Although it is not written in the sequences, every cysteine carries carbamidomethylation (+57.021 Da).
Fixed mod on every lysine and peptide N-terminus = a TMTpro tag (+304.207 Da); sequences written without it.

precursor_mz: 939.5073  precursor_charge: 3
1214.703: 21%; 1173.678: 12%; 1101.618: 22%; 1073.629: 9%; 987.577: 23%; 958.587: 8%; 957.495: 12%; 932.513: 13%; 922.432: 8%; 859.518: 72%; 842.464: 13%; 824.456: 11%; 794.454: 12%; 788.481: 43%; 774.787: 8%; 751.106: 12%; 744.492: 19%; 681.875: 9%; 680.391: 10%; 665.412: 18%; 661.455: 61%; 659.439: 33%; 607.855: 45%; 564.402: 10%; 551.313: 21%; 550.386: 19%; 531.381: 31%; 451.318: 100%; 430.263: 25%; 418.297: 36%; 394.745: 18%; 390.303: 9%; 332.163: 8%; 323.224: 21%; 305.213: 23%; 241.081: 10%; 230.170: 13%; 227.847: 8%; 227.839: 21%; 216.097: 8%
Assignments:
451.318: y1 +K
564.402: y2 +L
661.455: y3 +P
842.464: y4 +T(ph)
957.495: y5 +D
418.297: b1 +I
531.381: b2 +L
659.439: b3 +Q
788.481: b4 +E
859.518: b5 +A
987.577: b6 +Q
1101.618: b7 +N
1214.703: b8 +L
744.492: y4-H3PO4
824.456: y4-H2O
430.263: y5-H3PO4++
958.587: y6-H3PO4
1173.678: y8-H3PO4
390.303: a1
1073.629: a7
216.097: int. TN
332.163: int. LM(ox)A
305.213: tag ion
Likeliest peptide: ILQEAQNLM(ox)ALTNVDT(ph)PLK 99%
Mods: oxidation on M9 and phosphorylation on T16
Molecular formula: C108[13C]14H209N26[15N]4O40PS
Error: -1.8 ppm
Share of listed intensity explained: 70%
Backbone bonds with an ion: 13 of 18
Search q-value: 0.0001
Protein match: Cell division cycle 5-like protein (CDC5L, Q99459)
Location: 362-380
Organism: Homo sapiens
Residues whose order the peaks leave open: M9-V14

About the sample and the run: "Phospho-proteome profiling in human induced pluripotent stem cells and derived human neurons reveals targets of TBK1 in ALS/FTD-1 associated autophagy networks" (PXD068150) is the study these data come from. Biological source: Homo sapiens. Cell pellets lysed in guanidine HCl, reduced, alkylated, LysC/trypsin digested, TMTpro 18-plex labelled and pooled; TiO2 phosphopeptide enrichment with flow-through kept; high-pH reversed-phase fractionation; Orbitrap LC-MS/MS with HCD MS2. Recorded for this sample: method: TMTpro 18-plex, Orbitrap HCD MS2. enzyme=trypsin. The data were collected using HCD fragmentation.